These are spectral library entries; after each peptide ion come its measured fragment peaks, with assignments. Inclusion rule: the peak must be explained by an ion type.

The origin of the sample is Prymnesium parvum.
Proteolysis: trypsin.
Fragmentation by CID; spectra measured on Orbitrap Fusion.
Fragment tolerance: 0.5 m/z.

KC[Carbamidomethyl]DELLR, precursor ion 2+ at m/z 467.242
175.15 / 323 [y1+]
272.10 / 54 [b2-NH3+]
288.18 / 31 [y2+]
289.15 / 83 [b2+]
401.23 / 132 [y3+]
403.18 / 44 [y6++]
404.19 / 142 [b3+]
405.11 / 41 [b3+ isotope]
458.24 / 239 [p-H2O++]
513.24 / 38 [y4-NH3+]
530.30 / 149 [y4+]
531.35 / 70 [y4+ isotope]
645.33 / 262 [y5+]
646.31 / 94 [b5+]
759.31 / 49 [b6+]
805.43 / 1000 [y6+]
806.43 / 537 [y6+ isotope]
Assignment confidence: 99%